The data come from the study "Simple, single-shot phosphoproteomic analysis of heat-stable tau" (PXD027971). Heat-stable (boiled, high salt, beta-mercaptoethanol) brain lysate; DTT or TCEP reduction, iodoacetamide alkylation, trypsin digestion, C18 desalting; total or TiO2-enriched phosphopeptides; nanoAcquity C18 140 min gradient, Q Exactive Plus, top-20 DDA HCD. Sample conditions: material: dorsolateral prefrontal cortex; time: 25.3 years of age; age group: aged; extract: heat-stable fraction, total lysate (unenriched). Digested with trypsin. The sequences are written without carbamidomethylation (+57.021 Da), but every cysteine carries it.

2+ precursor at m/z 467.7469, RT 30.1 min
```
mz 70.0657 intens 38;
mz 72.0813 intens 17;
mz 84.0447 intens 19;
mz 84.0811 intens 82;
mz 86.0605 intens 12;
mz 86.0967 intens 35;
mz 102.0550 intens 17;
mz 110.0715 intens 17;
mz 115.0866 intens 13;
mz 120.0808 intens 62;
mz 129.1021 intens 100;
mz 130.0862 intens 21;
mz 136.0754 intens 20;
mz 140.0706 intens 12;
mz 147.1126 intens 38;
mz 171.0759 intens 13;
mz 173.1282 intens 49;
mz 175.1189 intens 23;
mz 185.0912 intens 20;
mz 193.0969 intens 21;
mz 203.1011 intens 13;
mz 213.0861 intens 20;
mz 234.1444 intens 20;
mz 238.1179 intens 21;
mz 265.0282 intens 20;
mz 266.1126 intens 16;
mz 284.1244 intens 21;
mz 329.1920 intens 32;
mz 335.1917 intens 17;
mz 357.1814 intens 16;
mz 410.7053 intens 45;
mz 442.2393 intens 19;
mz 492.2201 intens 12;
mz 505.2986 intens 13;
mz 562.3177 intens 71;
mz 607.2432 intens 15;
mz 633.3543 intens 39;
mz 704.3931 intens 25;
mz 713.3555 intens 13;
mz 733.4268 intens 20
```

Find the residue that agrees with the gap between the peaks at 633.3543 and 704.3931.
A residue mass of 71.0371, that of alanine (A), matches the observed gap of 71.0388.

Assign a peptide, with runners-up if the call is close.
ETAAGGLTSK [99%]

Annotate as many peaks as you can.
m/z 147.1126: y1
m/z 234.1444: y2
m/z 335.1917: y3
m/z 505.2986: y5
m/z 562.3177: y6
m/z 633.3543: y7
m/z 704.3931: y8
m/z 129.1021: y1-H2O
m/z 130.0862: y1-NH3
m/z 213.0861: b2-H2O
m/z 284.1244: b3-H2O
m/z 102.0550: a1
m/z 203.1011: a2
m/z 84.0447: imm(E-H2O)
m/z 84.0811: imm(K-NH3)
m/z 86.0967: imm(L/I)

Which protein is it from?
Symplekin (SYMPK, I0FJW9, Macaca mulatta), residues 1230 to 1239.

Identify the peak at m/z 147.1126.
Peak m/z 147.1126 -> y1: the last residue (K), charge 1+.

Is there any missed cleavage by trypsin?
There are none.

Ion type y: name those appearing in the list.
y1, y2, y3, y5, y6, y7 and y8.